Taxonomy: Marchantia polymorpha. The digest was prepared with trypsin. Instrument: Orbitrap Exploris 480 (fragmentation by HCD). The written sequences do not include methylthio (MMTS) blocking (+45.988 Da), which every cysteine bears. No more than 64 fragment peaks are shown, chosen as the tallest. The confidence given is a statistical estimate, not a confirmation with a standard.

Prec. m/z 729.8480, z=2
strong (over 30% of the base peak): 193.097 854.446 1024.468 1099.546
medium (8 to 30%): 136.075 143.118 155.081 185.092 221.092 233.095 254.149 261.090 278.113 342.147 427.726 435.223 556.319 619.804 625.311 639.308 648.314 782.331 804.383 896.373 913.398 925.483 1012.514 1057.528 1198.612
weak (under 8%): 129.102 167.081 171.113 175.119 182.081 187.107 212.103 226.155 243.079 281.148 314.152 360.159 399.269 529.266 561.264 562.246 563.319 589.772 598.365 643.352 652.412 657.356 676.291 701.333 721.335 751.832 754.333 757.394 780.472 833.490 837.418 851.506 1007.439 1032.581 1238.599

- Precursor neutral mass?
  By the relation M = (m/z − 1.00728) × 2, M is 1457.681 Da.

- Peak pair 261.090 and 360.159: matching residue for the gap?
  Measured gap 99.069 versus residue mass 99.068: a match to valine (V).

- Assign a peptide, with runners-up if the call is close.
  1. EMVSSAPNSPGGVAR (90%)

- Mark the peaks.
  175.119 = y1; 212.103 = int(PGG); 233.095 = a2; 243.079 = b2-H2O; 261.090 = b2; 342.147 = b3-H2O; 360.159 = b3; 427.726 = y9++; 556.319 = y6; 643.352 = y7; 721.335 = prec-NH3++; 757.394 = y8; 837.418 = y9-NH3; 854.446 = y9; 925.483 = y10; 1012.514 = y11; 1099.546 = y12; 1198.612 = y13

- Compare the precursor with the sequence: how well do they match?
  Compared with the calculated m/z (729.8539), the error amounts to -8.1 ppm.

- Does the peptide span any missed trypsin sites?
  No site was missed.